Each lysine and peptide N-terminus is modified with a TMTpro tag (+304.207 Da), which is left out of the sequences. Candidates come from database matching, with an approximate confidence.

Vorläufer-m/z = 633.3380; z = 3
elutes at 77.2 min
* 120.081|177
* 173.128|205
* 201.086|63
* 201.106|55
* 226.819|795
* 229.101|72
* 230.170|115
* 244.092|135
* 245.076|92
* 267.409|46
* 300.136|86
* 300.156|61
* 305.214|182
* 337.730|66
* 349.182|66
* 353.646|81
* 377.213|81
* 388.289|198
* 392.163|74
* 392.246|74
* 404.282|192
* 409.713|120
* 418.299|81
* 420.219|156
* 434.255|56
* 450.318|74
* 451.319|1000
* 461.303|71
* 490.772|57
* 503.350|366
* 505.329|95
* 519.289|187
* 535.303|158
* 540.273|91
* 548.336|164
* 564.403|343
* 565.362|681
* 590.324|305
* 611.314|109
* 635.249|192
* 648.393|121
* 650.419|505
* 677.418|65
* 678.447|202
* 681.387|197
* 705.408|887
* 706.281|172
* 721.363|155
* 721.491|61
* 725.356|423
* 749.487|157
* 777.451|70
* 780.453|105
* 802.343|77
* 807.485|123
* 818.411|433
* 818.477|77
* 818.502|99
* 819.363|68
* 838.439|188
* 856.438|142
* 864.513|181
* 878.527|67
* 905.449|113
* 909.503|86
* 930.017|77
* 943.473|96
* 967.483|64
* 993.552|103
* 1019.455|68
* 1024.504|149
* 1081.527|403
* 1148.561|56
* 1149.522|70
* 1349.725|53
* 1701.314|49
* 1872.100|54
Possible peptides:
#1 VVFVDESPMAVASSR, 99%
Intensity explained: 27%
Cleavages seen: 12 of 14
Measured neutral mass: 1896.992 Da
Order not fixed by the main ion series: S13-R15
Matched peaks:
- 349.182: y3
- 420.219: y4
- 519.289: y5
- 590.324: y6
- 721.363: y7
- 818.411: y8
- 409.713: y8^2+
- 905.449: y9
- 1149.522: y11
- 404.282: b1
- 503.350: b2
- 650.419: b3
- 749.487: b4
- 864.513: b5
- 993.552: b6
- 721.491: a4
- 300.136: internal PMA
- 120.081: F immonium
- 305.214: tag ion

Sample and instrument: Digestion enzyme: trypsin. Instrument for these spectra: Orbitrap Fusion Lumos.